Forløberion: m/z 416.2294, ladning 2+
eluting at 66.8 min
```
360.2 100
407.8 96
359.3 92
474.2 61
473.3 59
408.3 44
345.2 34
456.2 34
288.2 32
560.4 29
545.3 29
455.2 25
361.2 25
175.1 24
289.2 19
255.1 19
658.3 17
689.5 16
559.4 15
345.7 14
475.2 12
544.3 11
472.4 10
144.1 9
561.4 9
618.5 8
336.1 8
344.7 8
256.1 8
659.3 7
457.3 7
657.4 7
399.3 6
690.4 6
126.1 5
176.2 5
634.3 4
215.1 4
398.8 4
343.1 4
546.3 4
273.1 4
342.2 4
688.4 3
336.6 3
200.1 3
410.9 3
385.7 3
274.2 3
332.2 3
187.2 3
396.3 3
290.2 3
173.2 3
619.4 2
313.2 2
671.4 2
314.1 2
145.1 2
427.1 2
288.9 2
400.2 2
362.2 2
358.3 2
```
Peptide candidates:
- (ac)-TESLALR (near certain, 99%)
Molecular formula: C35H62N10O13; Mass error: -6.6 ppm; Share of listed intensity explained: 48%; Backbone bonds with an ion: 6 of 6; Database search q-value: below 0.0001; Source protein: Guanine nucleotide-binding protein subunit beta-like protein (AB1Y20_019284, A0AB34JS27); Species: Prymnesium parvum; Neutral mass: 830.444 Da; Order not fixed by the main ion series: none
Ion assignments:
```
360.2 100 [b3+]
407.8 96 [unassigned]
359.3 92 [y3+]
474.2 61 [unassigned]
473.3 59 [b4+]
408.3 44 [unassigned]
345.2 34 [y6++]
456.2 34 [unassigned]
288.2 32 [y2+]
560.4 29 [unassigned]
545.3 29 [unassigned]
455.2 25 [b4-H2O+]
361.2 25 [b3+ 13C]
175.1 24 [y1+]
289.2 19 [unassigned]
255.1 19 [b2-H2O+]
658.3 17 [unassigned]
689.5 16 [unassigned]
559.4 15 [y5+]
345.7 14 [unassigned]
475.2 12 [unassigned]
544.3 11 [b5+]
472.4 10 [y4+]
144.1 9 [b1+]
561.4 9 [unassigned]
618.5 8 [unassigned]
336.1 8 [unassigned]
344.7 8 [unassigned]
256.1 8 [unassigned]
659.3 7 [unassigned]
457.3 7 [unassigned]
657.4 7 [b6+]
399.3 6 [unassigned]
690.4 6 [unassigned]
126.1 5 [unassigned]
176.2 5 [unassigned]
634.3 4 [unassigned]
215.1 4 [unassigned]
398.8 4 [unassigned]
343.1 4 [unassigned]
546.3 4 [unassigned]
273.1 4 [b2+]
342.2 4 [unassigned]
688.4 3 [y6+]
336.6 3 [unassigned]
200.1 3 [unassigned]
410.9 3 [unassigned]
385.7 3 [unassigned]
274.2 3 [unassigned]
332.2 3 [a3+]
187.2 3 [unassigned]
396.3 3 [unassigned]
290.2 3 [unassigned]
173.2 3 [unassigned]
619.4 2 [unassigned]
313.2 2 [unassigned]
671.4 2 [y6-NH3+]
314.1 2 [unassigned]
145.1 2 [unassigned]
427.1 2 [unassigned]
288.9 2 [unassigned]
400.2 2 [unassigned]
362.2 2 [unassigned]
358.3 2 [unassigned]
```

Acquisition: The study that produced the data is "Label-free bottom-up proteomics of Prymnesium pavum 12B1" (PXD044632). The origin of the sample is Prymnesium parvum. Sample details: strain: 12B1; material: lyophilized cell pellet; extract: tryptic peptides (urea/SDS lysate). Enzymatic digestion was performed using trypsin. The spectra come from Orbitrap Fusion, and fragmentation was by CID. Low-resolution MS/MS; allow 0.5 m/z on fragment masses.